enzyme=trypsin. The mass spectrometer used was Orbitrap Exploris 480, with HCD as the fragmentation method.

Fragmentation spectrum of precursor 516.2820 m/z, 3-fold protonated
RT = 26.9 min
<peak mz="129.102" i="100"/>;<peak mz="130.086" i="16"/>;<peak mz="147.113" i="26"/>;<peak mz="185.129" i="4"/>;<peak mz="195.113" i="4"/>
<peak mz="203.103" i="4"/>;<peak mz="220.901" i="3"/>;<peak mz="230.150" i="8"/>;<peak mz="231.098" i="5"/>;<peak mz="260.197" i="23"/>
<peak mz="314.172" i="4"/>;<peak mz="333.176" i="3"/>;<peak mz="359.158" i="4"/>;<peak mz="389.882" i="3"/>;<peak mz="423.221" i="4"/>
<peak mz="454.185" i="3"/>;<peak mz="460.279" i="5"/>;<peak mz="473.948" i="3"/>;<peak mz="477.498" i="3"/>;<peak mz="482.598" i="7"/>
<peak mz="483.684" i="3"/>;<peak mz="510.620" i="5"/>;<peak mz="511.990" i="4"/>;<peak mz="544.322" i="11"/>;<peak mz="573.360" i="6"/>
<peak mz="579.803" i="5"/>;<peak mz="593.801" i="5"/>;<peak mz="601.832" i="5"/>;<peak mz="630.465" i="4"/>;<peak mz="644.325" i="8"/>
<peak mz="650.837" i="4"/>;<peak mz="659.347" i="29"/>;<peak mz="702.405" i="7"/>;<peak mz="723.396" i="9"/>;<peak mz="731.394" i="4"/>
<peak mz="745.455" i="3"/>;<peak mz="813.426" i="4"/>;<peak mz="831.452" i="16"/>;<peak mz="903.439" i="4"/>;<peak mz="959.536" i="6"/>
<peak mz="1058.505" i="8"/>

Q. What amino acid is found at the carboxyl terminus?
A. K, lysine.

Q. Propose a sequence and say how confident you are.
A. TKDDKKEELAEIK (0.99)

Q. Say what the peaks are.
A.
m/z 147.113: y1
m/z 260.197: y2
m/z 460.279: y4
m/z 573.360: y5
m/z 702.405: y6
m/z 831.452: y7
m/z 959.536: y8
m/z 544.322: y9++
m/z 601.832: y10++
m/z 659.347: y11++
m/z 723.396: y12++
m/z 482.598: y12+++
m/z 230.150: b2
m/z 423.221: b7++
m/z 579.803: b10++
m/z 644.325: b11++
m/z 129.102: y1-H2O
m/z 130.086: y1-NH3
m/z 650.837: y11-NH3++
m/z 185.129: int LA
m/z 314.172: int ELA
m/z 359.158: int KDD